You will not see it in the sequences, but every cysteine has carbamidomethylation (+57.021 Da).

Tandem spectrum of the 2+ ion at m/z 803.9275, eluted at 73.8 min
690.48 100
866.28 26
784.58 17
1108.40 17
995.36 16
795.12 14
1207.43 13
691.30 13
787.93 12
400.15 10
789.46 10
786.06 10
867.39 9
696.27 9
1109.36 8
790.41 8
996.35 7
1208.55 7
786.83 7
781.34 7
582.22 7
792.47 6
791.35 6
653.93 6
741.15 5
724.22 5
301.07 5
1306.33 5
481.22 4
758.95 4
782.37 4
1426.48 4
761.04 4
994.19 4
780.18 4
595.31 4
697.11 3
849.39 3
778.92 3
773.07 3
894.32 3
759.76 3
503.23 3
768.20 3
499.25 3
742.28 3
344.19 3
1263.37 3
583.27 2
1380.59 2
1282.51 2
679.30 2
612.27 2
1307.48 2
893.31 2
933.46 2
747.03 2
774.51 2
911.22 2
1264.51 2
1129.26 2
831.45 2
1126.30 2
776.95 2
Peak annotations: 301.07 = b2, 344.19 = y2, 400.15 = b3, 499.25 = b4, 582.22 = y4, 583.27 = y4 iso1, 612.27 = b5, 653.93 = y11^2, 679.30 = y5-17, 696.27 = y5, 697.11 = y5 iso1, 724.22 = b6-17, 741.15 = b6, 742.28 = b6 iso1, 780.18 = b7-18, 781.34 = b7-17, 782.37 = b7-17 iso1, 795.12 = p-18^2, 849.39 = y7-17, 866.28 = y7, 867.39 = y7 iso1, 893.31 = b8-18, 894.32 = b8-17, 911.22 = b8, 995.36 = y8, 996.35 = y8 iso1, 1108.40 = y9, 1109.36 = y9 iso1, 1126.30 = b10, 1207.43 = y10, 1208.55 = y10 iso1, 1263.37 = b11, 1264.51 = b11 iso1, 1426.48 = b12
Putative IDs: {"NWVVLEGLNTHYR(+6)": "very strong"}
Mods: a heavy SILAC label on R13
Cleavages seen: 10 of 12
From protein: Large ribosomal subunit protein uL24m (Mrpl24, Q9CQ06)
Location: 84-96
Organism: Mus musculus
Residues the ladder does not order: N1-W2, G7-L8

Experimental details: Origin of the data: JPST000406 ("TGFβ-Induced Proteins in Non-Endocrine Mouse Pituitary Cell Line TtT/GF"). The sample material stems from Mus musculus. Experimental condition: strain: TtT/GF; material: cultured cells; silac mix: vehicle (light) and SB431542 TGFβ receptor I inhibitor (heavy); fraction: fraction 13. Protein cleavage by trypsin. Instrument used: LTQ Orbitrap. Fragment m/z values are accurate only to about 0.5.